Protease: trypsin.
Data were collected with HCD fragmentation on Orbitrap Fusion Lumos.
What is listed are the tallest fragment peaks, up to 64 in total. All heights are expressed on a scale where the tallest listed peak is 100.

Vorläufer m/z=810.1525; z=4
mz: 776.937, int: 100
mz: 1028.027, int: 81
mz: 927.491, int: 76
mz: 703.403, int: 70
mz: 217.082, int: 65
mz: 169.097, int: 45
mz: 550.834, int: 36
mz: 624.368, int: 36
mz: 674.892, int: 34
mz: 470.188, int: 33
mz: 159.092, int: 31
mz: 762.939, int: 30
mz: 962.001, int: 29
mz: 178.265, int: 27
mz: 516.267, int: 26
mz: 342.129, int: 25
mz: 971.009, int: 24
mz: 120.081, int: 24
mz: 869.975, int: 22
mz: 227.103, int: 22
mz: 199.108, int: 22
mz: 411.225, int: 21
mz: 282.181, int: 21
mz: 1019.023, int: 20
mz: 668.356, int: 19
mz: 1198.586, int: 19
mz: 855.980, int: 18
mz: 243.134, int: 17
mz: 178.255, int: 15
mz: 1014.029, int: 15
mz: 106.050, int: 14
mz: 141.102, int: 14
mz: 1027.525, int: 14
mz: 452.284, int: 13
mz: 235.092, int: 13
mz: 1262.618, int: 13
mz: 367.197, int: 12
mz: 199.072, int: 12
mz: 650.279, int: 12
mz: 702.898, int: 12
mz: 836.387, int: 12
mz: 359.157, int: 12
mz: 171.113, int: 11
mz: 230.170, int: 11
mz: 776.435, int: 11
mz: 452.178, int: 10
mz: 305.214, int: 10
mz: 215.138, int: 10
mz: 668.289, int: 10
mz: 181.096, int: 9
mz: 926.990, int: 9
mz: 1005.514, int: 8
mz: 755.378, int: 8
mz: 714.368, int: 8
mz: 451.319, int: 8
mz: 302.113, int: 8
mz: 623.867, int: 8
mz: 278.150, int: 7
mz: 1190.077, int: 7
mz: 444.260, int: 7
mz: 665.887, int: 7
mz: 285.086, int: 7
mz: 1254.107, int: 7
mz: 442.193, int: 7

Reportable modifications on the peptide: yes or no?
Affirmative: a TMTpro tag on the N-terminus and a TMTpro tag on K4.

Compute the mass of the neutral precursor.
Multiplying (m/z − 1.00728) by 4 gives a neutral mass of 3236.581 Da.

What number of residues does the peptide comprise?
23 residues.

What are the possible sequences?
[TMTpro]-FTDK[TMTpro]FTGFWDSNPEDQPTPAIES (confidence 99%)

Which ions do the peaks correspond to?
776.937 = b8++; 1028.027 = b12++; 927.491 = b10++; 703.403 = b7++; 217.082 = y2-H2O; 169.097 = int PA; 550.834 = b4++; 624.368 = b5++; 674.892 = b6++; 470.188 = int PEDQ; 159.092 = immonium W; 962.001 = b11-H2O++; 516.267 = y5; 342.129 = int PED; 971.009 = b11++; 120.081 = immonium F; 869.975 = b9++; 227.103 = int PE; 199.108 = int PT; 411.225 = int PAIE; 282.181 = int PAI; 1019.023 = b12-H2O++; 668.356 = b3; 1198.586 = b15++; 243.134 = int IE; 106.050 = y1; 141.102 = int PA-CO; 452.284 = b1; 235.092 = y2; 1262.618 = b16++; 367.197 = int PTPA; 171.113 = int PT-CO; 305.214 = tag ion; 215.138 = int IE-CO; 668.289 = int PEDQPT; 181.096 = int PT-H2O; 714.368 = y7; 302.113 = int WD; 1190.077 = b15-NH3++; 665.887 = b6-H2O++; 1254.107 = b16-NH3++; 442.193 = int DQPT

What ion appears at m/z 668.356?
That's b3 at m/z 668.356, in other words the first 3 residues (FTD), charge 1+.

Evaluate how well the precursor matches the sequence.
Calc. m/z 810.1523, error +0.3 ppm.

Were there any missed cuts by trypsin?
1 skipped, after K4.